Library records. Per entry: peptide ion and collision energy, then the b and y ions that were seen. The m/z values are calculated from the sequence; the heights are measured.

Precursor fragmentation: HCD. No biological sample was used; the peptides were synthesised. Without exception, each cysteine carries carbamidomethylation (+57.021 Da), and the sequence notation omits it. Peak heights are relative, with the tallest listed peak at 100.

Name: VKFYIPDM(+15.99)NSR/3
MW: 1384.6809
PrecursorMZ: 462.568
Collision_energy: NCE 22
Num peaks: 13
228.171 3 b2
262.118 2 y4²⁺
262.151 1 y2
326.197 2 b5²⁺
368.158 100 y6²⁺
376.194 6 y3
424.700 7 y7²⁺
523.229 7 y4
538.302 11 b4
638.256 9 y5
643.814 4 y10²⁺
651.386 16 b5
735.309 29 y6

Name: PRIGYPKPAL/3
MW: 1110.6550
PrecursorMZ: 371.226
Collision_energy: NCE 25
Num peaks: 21
132.102 28 y1
203.139 4 y2
212.637 12 b4²⁺
254.161 18 b2
263.173 57 y5²⁺
294.169 12 b5²⁺
300.192 89 y3
342.695 4 b6²⁺
344.705 3 y6²⁺
367.245 3 b3
406.742 3 b7²⁺
424.267 100 b4
428.287 15 y4
455.269 9 b8²⁺
490.787 55 b9²⁺
507.808 7 y9²⁺
525.340 94 y5
587.330 53 b5
688.403 2 y6
745.424 3 y7
812.478 15 b7

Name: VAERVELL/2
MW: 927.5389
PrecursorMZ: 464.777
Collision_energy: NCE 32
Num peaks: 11
132.102 31 y1
171.113 20 b2
245.186 12 y2
342.687 6 b6²⁺
456.257 11 b4
555.325 5 b5
629.398 8 y5
684.367 100 b6
758.441 40 y6
797.452 31 b7
829.478 70 y7

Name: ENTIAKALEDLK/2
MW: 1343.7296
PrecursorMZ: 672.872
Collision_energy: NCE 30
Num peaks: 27
147.113 40 y1
244.093 23 b2
260.197 100 y2
329.182 2 b6²⁺
345.140 46 b3
375.224 16 y3
408.745 2 y7²⁺
444.263 4 y8²⁺
458.225 10 b4
500.806 5 y9²⁺
504.266 12 y4
529.262 7 b5
543.277 5 b10²⁺
551.329 22 y10²⁺
608.351 16 y11²⁺
617.350 17 y5
657.357 2 b6
688.388 46 y6
728.394 10 b7
816.483 42 y7
841.478 6 b8
887.520 87 y8
970.520 5 b9
1000.604 28 y9
1085.547 49 b10
1101.651 19 y10
1198.631 6 b11

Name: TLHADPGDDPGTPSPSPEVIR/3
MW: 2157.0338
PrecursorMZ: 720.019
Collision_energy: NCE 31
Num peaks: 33
175.119 7 y1
215.139 2 b2
288.203 3 y2
307.187 12 y5²⁺
350.703 2 y6²⁺
352.198 21 b3
387.271 4 y3
399.229 37 y7²⁺
404.185 2 b8²⁺
423.235 11 b4
442.745 6 y8²⁺
461.699 5 b9²⁺
491.272 20 y9²⁺
510.225 4 b10²⁺
516.314 1 y4
538.262 41 b5
538.736 5 b11²⁺
541.796 3 y10²⁺
589.260 7 b12²⁺
613.367 29 y5
618.833 4 y12²⁺
635.315 2 b6
692.336 4 b7
700.399 10 y6
797.452 82 y7
807.363 11 b8
884.484 25 y8
922.390 47 b9
981.536 100 y9
1076.464 9 b11
1082.584 2 y10
1139.605 4 y11
1177.512 12 b12

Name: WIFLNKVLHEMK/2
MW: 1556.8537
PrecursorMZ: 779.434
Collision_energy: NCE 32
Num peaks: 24
147.113 21 y1
278.153 41 y2
300.171 97 b2
407.196 20 y3
447.239 37 b3
499.776 8 y8²⁺
544.255 50 y4
556.318 5 y9²⁺
576.340 6 b9²⁺
629.852 78 y10²⁺
640.861 8 b10²⁺
657.339 51 y5
686.394 16 y11²⁺
756.407 31 y6
802.461 6 b6
884.502 33 y7
901.529 9 b7
998.545 66 y8
1014.614 11 b8
1111.629 36 y9
1258.698 100 y10
1280.715 13 b10
1371.782 10 y11
1411.755 6 b11

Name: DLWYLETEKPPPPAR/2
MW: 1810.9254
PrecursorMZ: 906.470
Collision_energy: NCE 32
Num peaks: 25
175.119 4 y1
229.118 5 b2
343.209 4 y3
415.198 38 b3
440.262 10 y4
537.314 16 y5
561.301 2 y10²⁺
578.261 18 b4
617.843 5 y11²⁺
634.367 100 y6
691.345 7 b5
699.375 9 y12²⁺
762.462 20 y7
783.896 1 b13²⁺
792.414 9 y13²⁺
820.388 4 b6
848.956 2 y14²⁺
891.505 9 y8
921.435 2 b7
992.552 20 y9
1121.595 24 y10
1234.679 19 y11
1275.626 3 b10
1397.742 11 y12
1583.822 1 y13

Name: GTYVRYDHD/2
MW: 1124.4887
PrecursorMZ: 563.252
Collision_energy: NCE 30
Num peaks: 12
159.076 13 b2
271.104 50 y2
322.140 10 b3
386.131 10 y3
484.217 36 y7²⁺
496.733 68 b8²⁺
534.741 15 y8²⁺
549.194 8 y4
705.295 21 y5
804.363 29 y6
855.400 100 b7
967.427 23 y7

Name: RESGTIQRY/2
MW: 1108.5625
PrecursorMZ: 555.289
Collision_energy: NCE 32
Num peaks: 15
182.081 27 y1
286.151 20 b2
338.182 9 y2
373.183 8 b3
430.204 7 b4
464.752 95 b8²⁺
466.241 9 y3
531.252 55 b5
579.325 7 y4
644.336 100 b6
680.373 4 y5
737.394 22 y6
772.395 76 b7
824.426 67 y7
953.469 52 y8

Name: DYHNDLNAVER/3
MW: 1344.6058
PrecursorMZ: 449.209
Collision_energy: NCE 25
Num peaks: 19
175.119 20 y1
202.119 5 y3²⁺
237.637 6 y4²⁺
294.659 4 y5²⁺
304.162 100 y2
323.117 19 b5²⁺
379.659 5 b6²⁺
403.230 80 y3
416.156 10 b3
436.680 8 b7²⁺
472.199 7 b8²⁺
474.267 82 y4
530.199 11 b4
534.265 3 y9²⁺
588.310 91 y5
645.226 98 b5
758.310 37 b6
872.353 19 b7
943.390 10 b8

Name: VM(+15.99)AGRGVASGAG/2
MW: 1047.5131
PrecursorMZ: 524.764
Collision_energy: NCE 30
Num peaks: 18
147.076 31 y2
204.098 12 y3
247.111 28 b2
291.130 19 y4
318.148 7 b3
362.167 9 y5
379.703 11 b8²⁺
423.219 11 b9²⁺
451.729 44 b10²⁺
475.230 12 y11²⁺
487.248 10 b11²⁺
687.361 23 b7
731.379 17 y9
758.398 37 b8
802.417 100 y10
845.430 22 b9
902.451 72 b10
949.452 15 y11

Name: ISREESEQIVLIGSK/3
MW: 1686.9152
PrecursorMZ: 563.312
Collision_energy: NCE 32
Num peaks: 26
147.113 10 y1
201.123 4 b2
234.145 12 y2
291.166 54 y3
308.158 1 b5²⁺
308.705 5 y6²⁺
351.674 4 b6²⁺
357.224 4 b3
404.250 59 y4
416.196 12 b7²⁺
480.225 23 b8²⁺
486.267 1 b4
517.334 66 y5
536.767 6 b9²⁺
615.310 23 b5
616.403 100 y6
702.342 25 b6
729.487 46 y7
744.407 2 y13²⁺
771.412 2 b14²⁺
787.923 13 y14²⁺
831.384 56 b7
857.545 11 y8
959.443 80 b8
1072.527 15 b9
1171.595 4 b10